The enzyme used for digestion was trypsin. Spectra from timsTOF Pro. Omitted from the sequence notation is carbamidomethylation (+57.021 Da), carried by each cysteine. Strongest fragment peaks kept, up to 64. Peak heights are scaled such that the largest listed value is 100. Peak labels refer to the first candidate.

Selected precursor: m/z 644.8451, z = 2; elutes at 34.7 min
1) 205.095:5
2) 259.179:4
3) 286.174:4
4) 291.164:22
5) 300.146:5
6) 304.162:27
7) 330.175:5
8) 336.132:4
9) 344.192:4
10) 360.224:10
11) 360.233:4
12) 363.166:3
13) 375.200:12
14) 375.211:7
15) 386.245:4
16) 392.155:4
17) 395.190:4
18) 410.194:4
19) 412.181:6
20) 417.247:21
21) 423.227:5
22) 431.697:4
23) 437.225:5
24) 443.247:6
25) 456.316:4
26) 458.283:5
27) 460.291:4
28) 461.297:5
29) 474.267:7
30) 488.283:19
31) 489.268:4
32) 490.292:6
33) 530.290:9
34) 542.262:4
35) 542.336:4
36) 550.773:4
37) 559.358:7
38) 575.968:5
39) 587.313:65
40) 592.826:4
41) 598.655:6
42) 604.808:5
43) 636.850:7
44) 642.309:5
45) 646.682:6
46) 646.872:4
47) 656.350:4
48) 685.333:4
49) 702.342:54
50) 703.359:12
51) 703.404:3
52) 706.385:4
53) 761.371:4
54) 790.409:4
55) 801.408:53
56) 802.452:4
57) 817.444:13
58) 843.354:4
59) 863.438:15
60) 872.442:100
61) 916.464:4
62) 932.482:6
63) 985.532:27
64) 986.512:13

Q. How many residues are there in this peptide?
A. 14 residues long.

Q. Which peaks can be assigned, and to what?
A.
291.164 y3
530.290 y6
587.313 y7
702.342 y8
801.408 y9
872.442 y10
985.532 y11
205.095 b2
304.162 b3
417.247 b4
488.283 b5
344.192 y4-H2O
460.291 a5
360.224 int FVI

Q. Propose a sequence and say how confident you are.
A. GFVIAVDGPAASGK - 0.99

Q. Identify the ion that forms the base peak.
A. m/z 872.442 is y10: the last 10 residues (AVDGPAASGK), charge 1+.

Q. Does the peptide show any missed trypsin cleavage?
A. None.

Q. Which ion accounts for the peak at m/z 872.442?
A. m/z 872.442 represents y10, namely the last 10 residues (AVDGPAASGK), charge 1+.